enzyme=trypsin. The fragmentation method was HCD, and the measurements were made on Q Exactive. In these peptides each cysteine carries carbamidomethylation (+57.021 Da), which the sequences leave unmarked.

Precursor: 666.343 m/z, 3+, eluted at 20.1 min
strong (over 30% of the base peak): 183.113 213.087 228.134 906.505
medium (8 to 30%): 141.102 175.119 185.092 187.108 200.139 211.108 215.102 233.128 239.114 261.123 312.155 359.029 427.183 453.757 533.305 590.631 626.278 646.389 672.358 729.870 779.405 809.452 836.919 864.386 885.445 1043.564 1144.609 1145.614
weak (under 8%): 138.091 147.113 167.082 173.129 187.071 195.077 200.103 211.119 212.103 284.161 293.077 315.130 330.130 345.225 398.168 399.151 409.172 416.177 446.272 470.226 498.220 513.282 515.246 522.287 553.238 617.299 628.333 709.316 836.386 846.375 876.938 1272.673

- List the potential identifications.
  INPDVDAQTHPYISTGLR 99%

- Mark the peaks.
  y1: 175.12
int(PD-CO): 185.09
int(DA): 187.07
int(DV-CO): 187.11
int(AQ): 200.10
a2: 200.14
b2-NH3: 211.11
int(TH-CO): 211.12
int(NP): 212.10
int(PD): 213.09
int(DV): 215.10
b2: 228.13
int(PY-CO): 233.13
int(TH): 239.11
int(PY): 261.12
int(PDV): 312.16
int(DAQ): 315.13
int(DVD): 330.13
y3: 345.23
int(DAQT): 416.18
int(PDVD): 427.18
y4: 446.27
y8^2: 453.76
int(PDVDA): 498.22
y9-H2O^2: 513.28
y9^2: 522.29
y5: 533.31
y16^3: 590.63
int(PDVDAQ): 626.28
y6: 646.39
y12^2: 672.36
y13^2: 729.87
y14^2: 779.41
y7: 809.45
b8-NH3: 836.39
y15^2: 836.92
y16-NH3^2: 876.94
y16^2: 885.45
y8: 906.51
y9: 1043.56
y10: 1144.61
y10 isotope: 1145.61
y11: 1272.67